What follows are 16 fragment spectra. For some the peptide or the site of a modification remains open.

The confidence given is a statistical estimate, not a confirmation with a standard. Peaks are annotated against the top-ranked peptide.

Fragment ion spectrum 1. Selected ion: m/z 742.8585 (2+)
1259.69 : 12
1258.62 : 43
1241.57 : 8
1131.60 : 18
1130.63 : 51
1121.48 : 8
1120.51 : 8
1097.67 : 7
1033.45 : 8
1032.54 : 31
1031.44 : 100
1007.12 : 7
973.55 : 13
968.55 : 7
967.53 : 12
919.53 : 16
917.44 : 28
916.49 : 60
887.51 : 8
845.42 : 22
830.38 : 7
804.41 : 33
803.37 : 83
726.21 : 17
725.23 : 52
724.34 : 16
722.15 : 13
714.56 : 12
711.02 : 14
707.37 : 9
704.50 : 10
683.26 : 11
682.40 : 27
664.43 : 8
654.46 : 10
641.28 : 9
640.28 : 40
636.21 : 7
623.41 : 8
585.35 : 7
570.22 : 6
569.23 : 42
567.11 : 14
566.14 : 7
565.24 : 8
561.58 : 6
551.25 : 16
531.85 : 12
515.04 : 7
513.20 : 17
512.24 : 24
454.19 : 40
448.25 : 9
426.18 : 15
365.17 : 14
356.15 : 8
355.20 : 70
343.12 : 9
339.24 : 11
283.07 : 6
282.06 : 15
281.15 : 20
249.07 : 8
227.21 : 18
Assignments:
mz,ion
365.17,y3 +M(+15.99)AK
512.24,y4 +F
640.28,y5 +Q
803.37,y6 +Y
916.49,y7 +L
1031.44,y8 +D
1130.63,y9 +V
1258.62,y10 +Q
227.21,b2 +PE
355.20,b3 +Q
454.19,b4 +V
569.23,b5 +D
682.40,b6 +L
845.42,b7 +Y
973.55,b8 +Q
1120.51,b9 +F
623.41,y5-NH3
1241.57,y10-NH3
551.25,b5-H2O
664.43,b6-H2O
426.18,a4
356.15,b3 isotope
570.22,b5 isotope
641.28,y5 isotope
683.26,b6 isotope
804.41,y6 isotope
917.44,y7 isotope
1032.54,y8 isotope
1131.60,y9 isotope
1259.69,y10 isotope
Candidate: PEQVDLYQFM(+15.99)AK, very high, 99%
Explained intensity: 69%
From protein: Methionine--tRNA ligase, cytoplasmic (MARS1, P56192)
Location: 543-554

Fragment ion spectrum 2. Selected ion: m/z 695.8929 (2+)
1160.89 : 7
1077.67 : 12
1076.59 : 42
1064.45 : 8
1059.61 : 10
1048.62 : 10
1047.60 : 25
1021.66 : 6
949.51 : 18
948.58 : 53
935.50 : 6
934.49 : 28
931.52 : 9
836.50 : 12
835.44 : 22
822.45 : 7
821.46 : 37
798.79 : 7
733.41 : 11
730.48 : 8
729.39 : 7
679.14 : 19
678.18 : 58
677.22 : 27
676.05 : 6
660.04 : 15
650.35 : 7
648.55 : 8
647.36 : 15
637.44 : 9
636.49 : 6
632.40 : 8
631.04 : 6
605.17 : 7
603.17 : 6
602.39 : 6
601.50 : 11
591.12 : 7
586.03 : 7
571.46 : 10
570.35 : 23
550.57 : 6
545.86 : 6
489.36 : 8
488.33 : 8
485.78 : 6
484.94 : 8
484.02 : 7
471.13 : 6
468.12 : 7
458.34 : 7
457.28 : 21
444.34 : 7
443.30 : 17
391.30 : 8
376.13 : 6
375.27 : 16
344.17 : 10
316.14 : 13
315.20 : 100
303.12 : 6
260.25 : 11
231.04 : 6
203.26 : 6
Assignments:
mz,ion
315.20,y3 +PAK
443.30,y4 +K
821.46,y7 +C(+47.98)NL
934.49,y8 +L
1047.60,y9 +L
231.04,b2 +MV
344.17,b3 +I
457.28,b4 +L
570.35,b5 +L
835.44,b7 +C(+47.98)N
948.58,b8 +L
1076.59,b9 +K
931.52,b8-NH3
1059.61,b9-NH3
203.26,a2
458.34,b4 isotope
571.46,b5 isotope
822.45,y7 isotope
836.50,b7 isotope
935.50,y8 isotope
949.51,b8 isotope
1048.62,y9 isotope
1077.67,b9 isotope
Candidate: MVILLC(+47.98)NLKPAK, high, 85% / another sequence or form, very low, 15%
Explained intensity: 54%
From protein: Aminoacyl tRNA synthase complex-interacting multifunctional protein 1 (AIMP1, Q12904)
Location: 206-217

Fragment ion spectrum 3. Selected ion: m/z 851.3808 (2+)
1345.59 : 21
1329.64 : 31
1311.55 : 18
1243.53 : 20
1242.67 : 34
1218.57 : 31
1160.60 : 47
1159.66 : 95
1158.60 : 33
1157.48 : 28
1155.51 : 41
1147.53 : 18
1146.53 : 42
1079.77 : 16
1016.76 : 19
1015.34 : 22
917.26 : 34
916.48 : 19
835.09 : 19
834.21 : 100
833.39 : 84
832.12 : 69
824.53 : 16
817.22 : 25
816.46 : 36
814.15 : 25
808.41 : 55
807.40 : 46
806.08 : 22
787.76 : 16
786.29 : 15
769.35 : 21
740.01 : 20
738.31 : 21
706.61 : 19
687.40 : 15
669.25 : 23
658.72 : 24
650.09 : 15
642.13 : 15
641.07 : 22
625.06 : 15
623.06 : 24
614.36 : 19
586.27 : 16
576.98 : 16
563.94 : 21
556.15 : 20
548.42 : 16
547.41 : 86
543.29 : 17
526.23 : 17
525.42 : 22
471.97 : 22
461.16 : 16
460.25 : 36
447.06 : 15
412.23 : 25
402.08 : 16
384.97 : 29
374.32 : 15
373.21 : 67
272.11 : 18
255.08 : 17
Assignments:
mz,ion
373.21,y3 +PEK
460.25,y4 +S
547.41,y5 +S
769.35,y7 +C(+47.98)A
1015.34,y9 +VM(+15.99)
1146.53,y10 +M
1345.59,y12 +QA
556.15,b6
687.40,b7 +M
786.29,b8 +V
1155.51,b11 +M(+15.99)C(+47.98)A
1242.67,b12 +S
1329.64,b13 +S
1311.55,b13-H2O
916.48,y8 or b9-NH3
374.32,y3 isotope
548.42,y5 isotope
1147.53,y10 isotope
1243.53,b12 isotope
Candidate: GVLSQAMVM(+15.99)C(+47.98)ASSPEK, high, 85% / another sequence or form, very low, 15%
Explained intensity: 30%
From protein: Aminoacyl tRNA synthase complex-interacting multifunctional protein 1 (AIMP1, Q12904)
Location: 220-235

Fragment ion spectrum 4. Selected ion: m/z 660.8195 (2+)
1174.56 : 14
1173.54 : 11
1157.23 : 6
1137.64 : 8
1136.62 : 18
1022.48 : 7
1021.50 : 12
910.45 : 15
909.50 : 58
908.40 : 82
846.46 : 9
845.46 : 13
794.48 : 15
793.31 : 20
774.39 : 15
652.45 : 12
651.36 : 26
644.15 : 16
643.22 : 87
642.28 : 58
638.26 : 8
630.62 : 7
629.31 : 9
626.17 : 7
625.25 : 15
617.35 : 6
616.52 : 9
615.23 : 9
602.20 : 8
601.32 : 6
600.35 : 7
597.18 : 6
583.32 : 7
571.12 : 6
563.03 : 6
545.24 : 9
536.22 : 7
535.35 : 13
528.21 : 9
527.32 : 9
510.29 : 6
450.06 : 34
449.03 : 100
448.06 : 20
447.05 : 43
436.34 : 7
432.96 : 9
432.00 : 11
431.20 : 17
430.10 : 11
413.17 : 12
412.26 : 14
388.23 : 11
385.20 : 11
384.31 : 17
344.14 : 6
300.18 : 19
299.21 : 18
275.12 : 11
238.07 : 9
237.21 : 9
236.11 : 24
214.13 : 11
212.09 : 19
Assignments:
mz,ion
275.12,y2 +QK
388.23,y3 +L
535.35,y4 +M(+15.99)
793.31,y6 +EE
908.40,y7 +D
1021.50,y8 +I
1136.62,y9 +N(+0.98)
300.18,b3 +LAN(+0.98)
1174.56,b10
510.29,b5-H2O
629.31,a6
909.50,y7 isotope
1022.48,y8 isotope
1137.64,y9 isotope
Candidate: LAN(+0.98)IDEEM(+15.99)LQK, high, 90%
Explained intensity: 26%
From protein: Arginine--tRNA ligase, cytoplasmic (RARS1, P54136)
Location: 547-557

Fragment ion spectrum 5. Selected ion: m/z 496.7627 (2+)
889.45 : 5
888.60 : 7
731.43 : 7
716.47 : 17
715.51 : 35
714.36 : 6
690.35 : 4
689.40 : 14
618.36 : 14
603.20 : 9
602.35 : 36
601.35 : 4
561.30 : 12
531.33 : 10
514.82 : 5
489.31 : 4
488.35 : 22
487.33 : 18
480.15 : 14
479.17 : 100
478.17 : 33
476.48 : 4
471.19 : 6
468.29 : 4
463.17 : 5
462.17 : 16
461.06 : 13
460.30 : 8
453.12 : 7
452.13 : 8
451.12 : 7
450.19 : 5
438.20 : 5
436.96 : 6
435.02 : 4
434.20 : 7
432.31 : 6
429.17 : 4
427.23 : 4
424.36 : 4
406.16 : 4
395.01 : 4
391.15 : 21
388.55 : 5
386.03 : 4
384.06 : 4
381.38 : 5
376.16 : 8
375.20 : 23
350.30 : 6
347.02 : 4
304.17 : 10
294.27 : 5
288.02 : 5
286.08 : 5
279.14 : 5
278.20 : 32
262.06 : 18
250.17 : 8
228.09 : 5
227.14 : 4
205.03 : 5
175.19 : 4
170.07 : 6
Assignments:
mz,ion
175.19,y1 +R
262.06,y2 +S
375.20,y3 +I
488.35,y4 +I
602.35,y5 +N
715.51,y6 +I
278.20,b2 +NM(+31.99)
391.15,b3 +I
618.36,b5 +NI
731.43,b6 +I
601.35,b5-NH3
714.36,b6-NH3
250.17,a2
376.16,y3 isotope
489.31,y4 isotope
603.20,y5 isotope
716.47,y6 isotope
Candidate: NM(+31.99)INIISR, high, 85% / another sequence or form, very low, 15%
Explained intensity: 39%
From protein: Arginine--tRNA ligase, cytoplasmic (RARS1, P54136)
Location: 72-79

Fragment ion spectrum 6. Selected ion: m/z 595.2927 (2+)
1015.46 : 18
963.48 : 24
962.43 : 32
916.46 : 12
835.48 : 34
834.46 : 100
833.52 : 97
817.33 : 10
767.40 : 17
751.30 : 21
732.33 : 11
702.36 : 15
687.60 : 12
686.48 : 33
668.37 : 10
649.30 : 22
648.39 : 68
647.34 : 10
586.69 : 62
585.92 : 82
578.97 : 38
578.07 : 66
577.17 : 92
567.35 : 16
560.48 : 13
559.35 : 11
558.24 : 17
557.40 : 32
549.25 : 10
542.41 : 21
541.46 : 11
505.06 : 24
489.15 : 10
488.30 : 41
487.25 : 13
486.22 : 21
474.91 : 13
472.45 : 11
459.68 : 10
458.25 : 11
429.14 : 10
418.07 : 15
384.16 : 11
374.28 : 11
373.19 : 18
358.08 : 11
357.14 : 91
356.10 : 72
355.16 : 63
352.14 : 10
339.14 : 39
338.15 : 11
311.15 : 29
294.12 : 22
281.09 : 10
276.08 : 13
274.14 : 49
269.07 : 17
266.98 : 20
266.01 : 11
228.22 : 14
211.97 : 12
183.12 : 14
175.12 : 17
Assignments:
mz,ion
175.12,y1 +R
274.14,y2 +V
373.19,y3 +V
488.30,y4 +N(+0.98)
648.39,y5 +C(+57.02)
834.46,y6 +W
962.43,y7 +Q
228.22,b2 +LN
356.10,b3 +Q
542.41,b4 +W
702.36,b5 +C(+57.02)
817.33,b6 +N(+0.98)
916.46,b7 +V
1015.46,b8 +V
355.16,y3-H2O
338.15,b3-H2O
339.14,b3-NH3
585.92,p-H2O 2+
489.15,y4 isotope
649.30,y5 isotope
835.48,y6 isotope
963.48,y7 isotope
Candidate: LNQWC(+57.02)N(+0.98)VVR, high, 95%
Explained intensity: 44%
From protein: Bifunctional glutamate/proline--tRNA ligase (EPRS1, P07814)
Location: 1144-1152

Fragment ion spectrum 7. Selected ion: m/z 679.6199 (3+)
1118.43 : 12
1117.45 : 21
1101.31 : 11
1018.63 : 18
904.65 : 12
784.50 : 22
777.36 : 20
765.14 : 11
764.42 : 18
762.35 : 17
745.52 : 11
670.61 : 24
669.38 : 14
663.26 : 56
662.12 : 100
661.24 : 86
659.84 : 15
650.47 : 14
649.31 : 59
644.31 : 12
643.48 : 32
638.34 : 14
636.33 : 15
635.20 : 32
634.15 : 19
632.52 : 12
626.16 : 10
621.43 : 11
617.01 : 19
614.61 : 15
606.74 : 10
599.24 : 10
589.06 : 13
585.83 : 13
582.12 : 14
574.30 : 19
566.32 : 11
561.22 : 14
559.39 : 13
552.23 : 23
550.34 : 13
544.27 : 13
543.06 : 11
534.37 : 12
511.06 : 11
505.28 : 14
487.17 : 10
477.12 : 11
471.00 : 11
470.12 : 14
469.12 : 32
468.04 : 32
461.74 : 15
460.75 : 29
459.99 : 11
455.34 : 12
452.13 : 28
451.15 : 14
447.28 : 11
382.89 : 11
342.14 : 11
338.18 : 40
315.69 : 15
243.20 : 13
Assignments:
mz,ion
338.18,y2 +YR
451.15,y3 +L
552.23,y4 +T
649.31,y5 +P
764.42,y6 +D
382.89,y6 2+
460.75,y7 2+ +R
638.34,y10 2+ +GC(+47.98)M(+15.99)
447.28,b4
762.35,b7 +SNN
1117.45,b10 +GC(+47.98)M(+15.99)
559.39,b10 2+
342.14,b3-H2O
550.34,b10-H2O 2+
650.47,y5 isotope
1118.43,b10 isotope
Candidate: IDMSSNNGC(+47.98)M(+15.99)RDPTLYR, moderate, 70% / another sequence or form, very low, 30%

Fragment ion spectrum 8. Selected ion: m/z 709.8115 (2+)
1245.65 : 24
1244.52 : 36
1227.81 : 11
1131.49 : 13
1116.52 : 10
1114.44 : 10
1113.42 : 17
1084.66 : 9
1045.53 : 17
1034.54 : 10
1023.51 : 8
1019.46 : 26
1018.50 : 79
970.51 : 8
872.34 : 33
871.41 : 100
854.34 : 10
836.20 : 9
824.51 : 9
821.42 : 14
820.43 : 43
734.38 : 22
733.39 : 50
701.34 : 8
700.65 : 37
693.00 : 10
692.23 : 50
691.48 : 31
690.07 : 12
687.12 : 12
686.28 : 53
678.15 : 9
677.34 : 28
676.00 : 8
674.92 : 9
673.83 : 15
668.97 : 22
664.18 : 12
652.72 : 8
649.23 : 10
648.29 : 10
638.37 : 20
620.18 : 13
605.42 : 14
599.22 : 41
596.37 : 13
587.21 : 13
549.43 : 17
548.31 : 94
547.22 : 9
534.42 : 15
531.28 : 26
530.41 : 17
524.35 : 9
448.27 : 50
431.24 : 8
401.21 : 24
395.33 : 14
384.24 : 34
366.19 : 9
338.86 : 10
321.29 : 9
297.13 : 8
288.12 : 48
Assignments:
mz,ion
288.12,y2 +LR
448.27,y3 +C(+57.02)
599.22,y4 +C(+47.98)
686.28,y5 +S
871.41,y7 +GQ
1018.50,y8 +F
401.21,b4
548.31,b5 +F
605.42,b6 +G
733.39,b7 +Q
820.43,b8 +S
1131.49,b10 +C(+47.98)C(+57.02)
1244.52,b11 +L
431.24,y3-NH3
854.34,y7-NH3
384.24,b4-NH3
531.28,b5-NH3
1113.42,b10-H2O
700.65,p-H2O 2+
549.43,b5 isotope
687.12,y5 isotope
734.38,b7 isotope
821.42,b8 isotope
872.34,y7 isotope
1019.46,y8 isotope
1245.65,b11 isotope
Candidate: KGSQFGQSC(+47.98)C(+57.02)LR, high, 90%
Explained intensity: 65%
From protein: Bifunctional glutamate/proline--tRNA ligase (EPRS1, P07814)
Location: 328-339

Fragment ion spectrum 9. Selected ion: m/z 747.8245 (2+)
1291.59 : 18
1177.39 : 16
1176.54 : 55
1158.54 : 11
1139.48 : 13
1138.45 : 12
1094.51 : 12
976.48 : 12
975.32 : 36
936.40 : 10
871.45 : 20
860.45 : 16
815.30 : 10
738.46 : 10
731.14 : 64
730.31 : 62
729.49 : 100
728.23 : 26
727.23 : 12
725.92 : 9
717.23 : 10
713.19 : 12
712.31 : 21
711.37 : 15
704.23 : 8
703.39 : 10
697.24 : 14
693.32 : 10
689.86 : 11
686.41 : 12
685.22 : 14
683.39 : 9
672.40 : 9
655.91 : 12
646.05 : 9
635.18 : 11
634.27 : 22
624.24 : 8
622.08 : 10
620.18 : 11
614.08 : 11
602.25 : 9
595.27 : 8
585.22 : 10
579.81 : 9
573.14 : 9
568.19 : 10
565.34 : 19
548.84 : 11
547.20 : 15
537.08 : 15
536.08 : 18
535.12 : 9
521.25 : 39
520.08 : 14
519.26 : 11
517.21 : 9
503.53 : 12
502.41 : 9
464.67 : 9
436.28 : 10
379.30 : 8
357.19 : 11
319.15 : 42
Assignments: -
Candidate: unidentified

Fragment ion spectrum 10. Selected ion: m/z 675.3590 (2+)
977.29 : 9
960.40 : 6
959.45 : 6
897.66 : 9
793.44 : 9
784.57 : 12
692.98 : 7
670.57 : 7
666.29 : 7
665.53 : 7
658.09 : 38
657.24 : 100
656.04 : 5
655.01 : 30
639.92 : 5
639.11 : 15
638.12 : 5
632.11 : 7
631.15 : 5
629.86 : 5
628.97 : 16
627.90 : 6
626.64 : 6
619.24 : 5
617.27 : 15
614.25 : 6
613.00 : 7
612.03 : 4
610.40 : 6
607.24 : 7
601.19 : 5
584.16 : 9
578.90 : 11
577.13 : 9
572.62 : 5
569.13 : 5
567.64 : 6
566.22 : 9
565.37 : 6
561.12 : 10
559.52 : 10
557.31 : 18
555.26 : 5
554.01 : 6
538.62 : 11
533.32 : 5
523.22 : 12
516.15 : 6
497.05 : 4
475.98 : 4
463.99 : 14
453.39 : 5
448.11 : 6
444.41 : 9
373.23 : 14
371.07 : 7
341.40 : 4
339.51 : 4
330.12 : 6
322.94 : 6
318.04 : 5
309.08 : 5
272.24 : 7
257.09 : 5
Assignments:
mz,ion
272.24,y2 +PR
373.23,y3 +T
444.41,y4 +A
557.31,y5 +L
670.57,y6 +L
784.57,y7 +N
897.66,y8 +L
453.39,b4
566.22,b5 +L
793.44,b7 +NL
977.29,b9 +LA
959.45,b9-H2O
Candidate: LSC(+47.98)TLNLLATPR, high, 85% / another sequence or form, very low, 15%
Explained intensity: 18%
From protein: Ras-associating and dilute domain-containing protein (RADIL, Q96JH8)
Location: 697-708

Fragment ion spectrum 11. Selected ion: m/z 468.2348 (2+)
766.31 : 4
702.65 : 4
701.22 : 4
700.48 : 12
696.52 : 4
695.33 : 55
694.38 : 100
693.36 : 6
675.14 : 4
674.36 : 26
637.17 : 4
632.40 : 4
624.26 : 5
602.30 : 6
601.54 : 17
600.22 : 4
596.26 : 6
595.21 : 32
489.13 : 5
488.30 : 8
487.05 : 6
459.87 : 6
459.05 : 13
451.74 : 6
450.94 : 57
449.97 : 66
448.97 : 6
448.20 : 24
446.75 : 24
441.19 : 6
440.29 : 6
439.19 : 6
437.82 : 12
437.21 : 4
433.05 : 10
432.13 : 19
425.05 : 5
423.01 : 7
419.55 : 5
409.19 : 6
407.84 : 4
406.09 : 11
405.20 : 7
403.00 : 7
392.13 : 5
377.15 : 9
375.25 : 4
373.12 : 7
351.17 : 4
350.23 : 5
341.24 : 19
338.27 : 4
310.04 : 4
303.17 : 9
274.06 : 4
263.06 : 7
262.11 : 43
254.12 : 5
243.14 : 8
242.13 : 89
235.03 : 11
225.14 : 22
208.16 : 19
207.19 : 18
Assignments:
mz,ion
262.11,y2 +SR
377.15,y3 +N(+0.98)
448.20,y4 +A
595.21,y5 +M(+15.99)
694.38,y6 +V
242.13,b2 +LQ
341.24,b3 +V
488.30,b4 +M(+15.99)
674.36,b6 +AN(+0.98)
225.14,b2-NH3
459.05,p-H2O 2+
596.26,y5 isotope
695.33,y6 isotope
Candidate: LQVM(+15.99)AN(+0.98)SR, very high, 99%
Explained intensity: 48%
From protein: Lysine--tRNA ligase (KARS1, Q15046)
Location: 154-161

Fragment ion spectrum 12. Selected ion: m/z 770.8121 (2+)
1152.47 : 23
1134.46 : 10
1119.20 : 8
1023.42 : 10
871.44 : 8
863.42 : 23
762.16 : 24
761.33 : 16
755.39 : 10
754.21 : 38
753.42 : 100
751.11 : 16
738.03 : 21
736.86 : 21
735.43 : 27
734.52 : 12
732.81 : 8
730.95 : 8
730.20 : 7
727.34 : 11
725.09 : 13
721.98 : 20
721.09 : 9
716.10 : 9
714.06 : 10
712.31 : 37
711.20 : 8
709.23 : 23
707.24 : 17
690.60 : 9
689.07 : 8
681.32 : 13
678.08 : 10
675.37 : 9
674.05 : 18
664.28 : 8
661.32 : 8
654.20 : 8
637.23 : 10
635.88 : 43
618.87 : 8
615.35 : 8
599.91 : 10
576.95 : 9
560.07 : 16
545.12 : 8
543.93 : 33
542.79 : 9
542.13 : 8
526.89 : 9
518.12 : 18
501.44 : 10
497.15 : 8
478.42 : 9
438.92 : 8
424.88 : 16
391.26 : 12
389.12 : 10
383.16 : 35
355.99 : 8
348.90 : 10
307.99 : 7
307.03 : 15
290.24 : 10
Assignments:
mz,ion
290.24,y2 +DR
391.26,y3 +T
478.42,y4 +S
615.35,y5 +H
712.31,y6 +P
863.42,y7 +C(+47.98)
1023.42,y8 +C(+57.02)
1152.47,y9 +E
576.95,y9 2+
1134.46,y9-H2O
661.32,b5-NH3
Candidate: LFQEC(+57.02)C(+47.98)PHSTDR, high, 90%
Explained intensity: 16%
From protein: Heterogeneous nuclear ribonucleoprotein K (HNRNPK, P61978)
Location: 180-191

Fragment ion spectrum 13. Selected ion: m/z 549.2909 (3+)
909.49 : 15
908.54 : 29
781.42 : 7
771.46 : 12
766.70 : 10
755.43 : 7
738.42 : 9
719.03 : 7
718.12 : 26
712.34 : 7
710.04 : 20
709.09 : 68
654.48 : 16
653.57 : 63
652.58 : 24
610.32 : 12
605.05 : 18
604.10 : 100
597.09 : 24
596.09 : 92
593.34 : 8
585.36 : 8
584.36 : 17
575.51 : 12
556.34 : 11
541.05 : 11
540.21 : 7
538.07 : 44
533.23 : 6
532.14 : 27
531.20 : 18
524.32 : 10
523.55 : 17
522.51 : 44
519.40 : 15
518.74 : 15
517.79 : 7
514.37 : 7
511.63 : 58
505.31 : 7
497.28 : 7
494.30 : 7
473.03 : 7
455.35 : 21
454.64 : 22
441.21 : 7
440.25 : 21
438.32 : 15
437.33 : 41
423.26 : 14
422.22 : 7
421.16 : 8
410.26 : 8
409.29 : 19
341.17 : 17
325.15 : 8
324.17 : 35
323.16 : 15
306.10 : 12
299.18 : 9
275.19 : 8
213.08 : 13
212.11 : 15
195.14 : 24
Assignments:
mz,ion
494.30,y4
712.34,y5 +W(+31.99)
908.54,y7 +PV
454.64,y7 2+
518.74,y8 2+ +K
575.51,y9 2+ +L
604.10,y10 2+ +G
653.57,y11 2+ +V
718.12,y12 2+ +E
766.70,y13 2+ +P
511.63,y13 3+
212.11,b2 +NP
341.17,b3 +E
440.25,b4 +V
497.28,b5 +G
610.32,b6 +L
738.42,b7 +K
709.09,y12-H2O 2+
195.14,b2-NH3
323.16,b3-H2O
324.17,b3-NH3
423.26,b4-NH3
593.34,b6-NH3
409.29,b8-H2O 2+
441.21,b4 isotope
909.49,y7 isotope
Candidate: NPEVGLKPVW(+31.99)YSPK, high, 90%
Explained intensity: 50%
From protein: Bifunctional glutamate/proline--tRNA ligase (EPRS1, P07814)
Location: 536-549

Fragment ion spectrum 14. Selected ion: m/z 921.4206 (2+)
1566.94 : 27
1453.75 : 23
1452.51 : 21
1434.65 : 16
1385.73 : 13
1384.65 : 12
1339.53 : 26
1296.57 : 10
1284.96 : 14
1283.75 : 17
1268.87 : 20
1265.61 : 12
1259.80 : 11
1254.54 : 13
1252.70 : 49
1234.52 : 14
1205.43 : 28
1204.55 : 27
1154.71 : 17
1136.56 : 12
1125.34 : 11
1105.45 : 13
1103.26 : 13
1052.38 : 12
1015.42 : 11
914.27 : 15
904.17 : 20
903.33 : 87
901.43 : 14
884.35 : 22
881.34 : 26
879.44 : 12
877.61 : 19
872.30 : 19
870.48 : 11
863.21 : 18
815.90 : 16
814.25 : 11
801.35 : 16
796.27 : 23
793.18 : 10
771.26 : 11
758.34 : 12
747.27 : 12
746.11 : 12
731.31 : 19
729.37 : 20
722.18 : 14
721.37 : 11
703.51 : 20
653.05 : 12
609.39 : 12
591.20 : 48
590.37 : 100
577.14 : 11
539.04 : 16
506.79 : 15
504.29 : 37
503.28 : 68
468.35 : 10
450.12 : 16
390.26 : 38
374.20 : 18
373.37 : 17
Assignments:
mz,ion
390.26,y3 +NTR
503.28,y4 +L
590.37,y5 +S
870.48,y7 +C(+47.98)E
1154.71,y9 +QR
1283.75,y10 +E
1384.65,y11 +T
1252.70,b10
1339.53,b11 +S
1452.51,b12 +L
1136.56,y9-H2O
1265.61,y10-H2O
1105.45,b9-H2O
1234.52,b10-H2O
1434.65,b12-H2O
591.20,y5 isotope
Candidate: ISQETEQRC(+47.98)ESLNTR, high, 85% / another sequence or form, very low, 15%
Explained intensity: 36%
From protein: Kinesin-like protein KIF11 (KIF11, P52732)
Location: 811-825

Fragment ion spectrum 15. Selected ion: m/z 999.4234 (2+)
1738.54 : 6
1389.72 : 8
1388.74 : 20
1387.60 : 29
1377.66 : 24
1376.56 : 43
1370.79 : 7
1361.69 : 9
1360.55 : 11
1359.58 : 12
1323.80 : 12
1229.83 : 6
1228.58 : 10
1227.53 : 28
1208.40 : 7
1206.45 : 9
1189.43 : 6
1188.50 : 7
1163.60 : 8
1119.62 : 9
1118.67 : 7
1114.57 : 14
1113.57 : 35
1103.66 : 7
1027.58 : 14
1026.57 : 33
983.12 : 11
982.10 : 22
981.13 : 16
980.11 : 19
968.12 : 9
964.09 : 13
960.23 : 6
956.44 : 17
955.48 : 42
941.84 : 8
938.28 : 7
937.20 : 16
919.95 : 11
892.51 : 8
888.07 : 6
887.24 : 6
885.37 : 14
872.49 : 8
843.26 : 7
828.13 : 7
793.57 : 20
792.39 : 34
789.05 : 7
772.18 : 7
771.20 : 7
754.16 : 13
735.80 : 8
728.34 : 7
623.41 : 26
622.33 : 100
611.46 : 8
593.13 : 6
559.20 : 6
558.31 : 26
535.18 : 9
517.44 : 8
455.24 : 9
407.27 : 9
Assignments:
mz,ion
407.27,y3 +M(+15.99)LK
535.18,y4 +Q
622.33,y5 +S
792.39,y7 +GI
955.48,y8 +M(+31.99)
1026.57,y9 +A
1113.57,y10 +S
1227.53,y11 +N
1387.60,y12 +C(+57.02)
771.20,b6
885.37,b7 +N
1206.45,b10 +SAM(+31.99)
1376.56,b12 +GI
1738.54,b15 +SQM(+15.99)
517.44,y4-H2O
593.13,b5-H2O
754.16,b6-NH3
1188.50,b10-H2O
1359.58,b12-NH3
455.24,a4
623.41,y5 isotope
793.57,y7 isotope
956.44,y8 isotope
1027.58,y9 isotope
1114.57,y10 isotope
1228.58,y11 isotope
1360.55,b12-NH3 isotope
1377.66,b12 isotope
1388.74,y12 isotope
Candidate: FGDYQC(+57.02)NSAM(+31.99)GISQM(+15.99)LK, high, 90%
Explained intensity: 64%
From protein: Arginine--tRNA ligase, cytoplasmic (RARS1, P54136)
Location: 110-126

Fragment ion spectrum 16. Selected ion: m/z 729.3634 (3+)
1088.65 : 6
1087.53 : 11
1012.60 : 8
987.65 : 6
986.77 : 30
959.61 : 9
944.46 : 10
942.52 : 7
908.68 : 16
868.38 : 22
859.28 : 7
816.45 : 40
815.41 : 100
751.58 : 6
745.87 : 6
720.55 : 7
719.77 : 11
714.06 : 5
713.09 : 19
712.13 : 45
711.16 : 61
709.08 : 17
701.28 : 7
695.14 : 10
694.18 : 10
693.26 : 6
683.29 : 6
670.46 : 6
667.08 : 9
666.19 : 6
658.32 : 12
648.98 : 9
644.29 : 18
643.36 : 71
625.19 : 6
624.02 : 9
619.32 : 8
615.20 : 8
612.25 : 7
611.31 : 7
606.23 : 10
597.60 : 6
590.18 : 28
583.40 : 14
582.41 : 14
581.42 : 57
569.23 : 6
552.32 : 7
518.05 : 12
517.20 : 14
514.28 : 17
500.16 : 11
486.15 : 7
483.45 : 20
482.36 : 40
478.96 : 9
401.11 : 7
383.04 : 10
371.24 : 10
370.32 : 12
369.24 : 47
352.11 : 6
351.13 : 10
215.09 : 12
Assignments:
mz,ion
369.24,y3 +PPR
482.36,y4 +L
581.42,y5 +V
751.58,y7 +GL
1012.60,y9 +NM(+15.99)
711.16,y13 2+
908.68,y16 2+ +M(+31.99)TM
606.23,y16 3+
986.77,y18 2+ +GV
658.32,y18 3+
215.09,b2 +TI
370.32,y3 isotope
582.41,y5 isotope
Candidate: TIGVM(+31.99)TMVHGDNM(+15.99)GLVLPPR, low, 55% / TIGVMTM(+31.99)VHGDNM(+15.99)GLVLPPR, very low, 30% / another sequence or form, very low, 15%
The doubt is over which residue is modified.
From protein: Bifunctional glutamate/proline--tRNA ligase (EPRS1, P07814)
Location: 1279-1298

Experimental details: organism=Homo sapiens. Recorded for this sample: strain: HEK293T; material: cells; extract: anti-Flag affinity purification eluate, in-gel tryptic digest. The enzyme used for digestion was trypsin. MS instrument: Orbitrap Fusion Lumos | fragmentation: CID. Fragments were measured at unit resolution, so match them within 0.5 m/z.